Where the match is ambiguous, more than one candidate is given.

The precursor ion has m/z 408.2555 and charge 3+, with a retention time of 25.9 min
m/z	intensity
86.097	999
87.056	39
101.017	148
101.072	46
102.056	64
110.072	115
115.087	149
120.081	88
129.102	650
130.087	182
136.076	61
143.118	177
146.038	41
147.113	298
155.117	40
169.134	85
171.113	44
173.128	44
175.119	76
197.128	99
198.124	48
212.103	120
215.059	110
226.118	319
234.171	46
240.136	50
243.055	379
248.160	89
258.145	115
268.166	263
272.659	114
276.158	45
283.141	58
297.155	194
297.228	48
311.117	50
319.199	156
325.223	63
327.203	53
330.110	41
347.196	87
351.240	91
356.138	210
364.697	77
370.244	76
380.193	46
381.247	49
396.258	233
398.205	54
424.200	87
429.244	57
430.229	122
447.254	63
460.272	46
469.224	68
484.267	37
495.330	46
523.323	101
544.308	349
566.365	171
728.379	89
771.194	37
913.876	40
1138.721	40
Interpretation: AVKPVALPQATK
Assignment confidence: 99%
Modified residues: none | Formula: C56H99N15O15 | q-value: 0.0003 | Precursor neutral mass: 1221.745 Da | Order taken from the database: A1-V2, K3-P4
Explained peaks: 86.097: L/I immonium, 129.102: y(1)-H2O, 544.308: y(5), 147.113: y(1), 268.166: internal PVA, 396.258: b(4), 297.155: internal PQA, 130.087: y(1)-NH3, 143.118: a(2), 566.365: b(6), 319.199: y(3), 430.229: y(4)-NH3, 272.659: y(5)++, 248.160: y(2), 325.223: internal VKP, 447.254: y(4), 429.244: y(4)-H2O, 398.205: internal PQAT, 381.247: internal PVAL, 495.330: b(5), 101.072: Q immonium, 171.113: b(2)

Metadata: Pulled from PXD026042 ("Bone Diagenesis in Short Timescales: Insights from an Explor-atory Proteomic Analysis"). The sample was taken from Rattus rattus. Exploratory bottom-up proteomics of rat limb bones to see how post-mortem conditions affect bone protein decay over short forensic timescales. Whole carcasses and excised fleshed limbs were exposed on a plastic surface, and defleshed bones were buried in soil. Samples were retrieved at intervals over 28 weeks, with 0-week controls. The digest was prepared with trypsin. Run on Q Exactive HF.